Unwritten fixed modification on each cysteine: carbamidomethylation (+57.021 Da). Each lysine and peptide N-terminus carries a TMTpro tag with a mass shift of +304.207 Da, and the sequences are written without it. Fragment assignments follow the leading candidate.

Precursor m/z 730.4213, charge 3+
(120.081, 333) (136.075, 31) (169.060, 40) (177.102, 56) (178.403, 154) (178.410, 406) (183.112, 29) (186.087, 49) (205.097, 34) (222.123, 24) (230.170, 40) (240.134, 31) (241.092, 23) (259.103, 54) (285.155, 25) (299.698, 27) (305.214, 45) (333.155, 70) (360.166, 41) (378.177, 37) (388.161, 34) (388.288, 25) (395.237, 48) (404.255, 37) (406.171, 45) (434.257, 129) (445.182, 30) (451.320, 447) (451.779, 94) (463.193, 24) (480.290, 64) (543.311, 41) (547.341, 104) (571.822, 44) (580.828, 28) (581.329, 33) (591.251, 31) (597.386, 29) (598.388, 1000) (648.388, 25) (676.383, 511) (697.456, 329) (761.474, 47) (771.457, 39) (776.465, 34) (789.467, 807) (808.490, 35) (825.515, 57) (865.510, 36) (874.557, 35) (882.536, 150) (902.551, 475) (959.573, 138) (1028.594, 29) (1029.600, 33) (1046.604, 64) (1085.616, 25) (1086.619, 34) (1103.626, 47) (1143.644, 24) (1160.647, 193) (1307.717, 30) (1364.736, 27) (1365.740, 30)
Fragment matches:
451.320 y1+ +K
598.388 y2+ +F
299.698 y2++
697.456 y3+ +V
825.515 y4+ +Q
882.536 y5+ +G
1029.600 y6+ +F
1086.619 y7+ +G
1143.644 y8+ +G
434.257 b1+ +E
547.341 b2+ +I
676.383 b3+ +E
789.467 b4+ +L
902.551 b5+ +I
959.573 b6+ +G
1046.604 b7+ +S
1103.626 b8+ +G
1160.647 b9+ +G
1307.717 b10+ +F
1364.736 b11+ +G
808.490 y4-NH3+
865.510 y5-NH3+
771.457 b4-H2O+
1028.594 b7-H2O+
1085.616 b8-H2O+
648.388 a3+
761.474 a4+
874.557 a5+
177.102 int GF-CO
186.087 int GQ
205.097 int GF
259.103 int GSGG
285.155 int GQV
333.155 int FGQ
120.081 imm F
305.214 whole tag
1365.740 b11+ iso1
Proposed sequence: EIELIGSGGFGQVFK
Chance of being right: 0.99
Other candidates: none
Formula: C89[13C]14H163N19[15N]4O28; Calculated mass: 2188.2389 Da; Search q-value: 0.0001; Protein: Interferon-induced, double-stranded RNA-activated protein kinase (EIF2AK2, P19525); Position in protein: 269-283; Precursor neutral mass: 2188.242 Da; Residues the ladder does not order: none

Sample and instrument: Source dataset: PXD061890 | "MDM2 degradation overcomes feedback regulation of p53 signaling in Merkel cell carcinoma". The origin of the sample is Homo sapiens. Proteolytic enzyme: trypsin. Measured on Orbitrap Fusion Lumos (HCD).